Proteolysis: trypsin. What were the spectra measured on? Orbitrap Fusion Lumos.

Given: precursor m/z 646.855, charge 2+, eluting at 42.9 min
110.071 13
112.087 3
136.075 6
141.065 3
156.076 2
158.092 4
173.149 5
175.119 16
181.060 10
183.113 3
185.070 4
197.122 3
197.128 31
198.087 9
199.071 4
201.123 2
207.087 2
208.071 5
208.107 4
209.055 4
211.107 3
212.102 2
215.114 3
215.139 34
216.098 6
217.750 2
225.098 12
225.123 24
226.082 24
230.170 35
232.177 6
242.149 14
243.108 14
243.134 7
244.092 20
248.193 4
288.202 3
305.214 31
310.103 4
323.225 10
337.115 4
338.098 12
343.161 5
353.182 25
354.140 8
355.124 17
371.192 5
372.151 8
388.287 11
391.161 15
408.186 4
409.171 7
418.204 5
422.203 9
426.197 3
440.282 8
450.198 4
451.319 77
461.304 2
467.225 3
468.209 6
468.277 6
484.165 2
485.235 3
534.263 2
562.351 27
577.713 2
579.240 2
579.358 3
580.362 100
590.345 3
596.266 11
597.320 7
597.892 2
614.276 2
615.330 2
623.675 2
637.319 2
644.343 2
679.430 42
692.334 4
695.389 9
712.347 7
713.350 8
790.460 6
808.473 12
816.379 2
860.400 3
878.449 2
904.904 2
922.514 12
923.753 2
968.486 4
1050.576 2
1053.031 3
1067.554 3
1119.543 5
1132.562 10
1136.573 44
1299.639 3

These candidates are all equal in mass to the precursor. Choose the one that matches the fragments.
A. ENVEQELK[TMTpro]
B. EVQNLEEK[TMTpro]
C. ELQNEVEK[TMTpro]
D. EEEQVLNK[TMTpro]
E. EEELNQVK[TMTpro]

It's C: ELQNEVEK[TMTpro].

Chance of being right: 99%
Matched peaks:
y2: 580.36
y1: 451.32
y3: 679.43
a2: 215.14
whole tag: 305.21
y2-18: 562.35
b3-18: 353.18
int(NE-18): 226.08
b2-18: 225.12
int(NE): 244.09
int(LQ): 242.15
int(QN): 243.11
y4: 808.47
y5: 922.51
b5-18: 596.27
int(QNE-18): 354.14
int(QNE): 372.15
b6: 713.35
b2: 243.13
y4-18: 790.46
b4-17: 468.21
int(NE-28): 216.10
b3: 371.19
int(NEV): 343.16
int(QN-28): 215.11
b4: 485.24
b4-18: 467.23
y6: 1050.58
b5: 614.28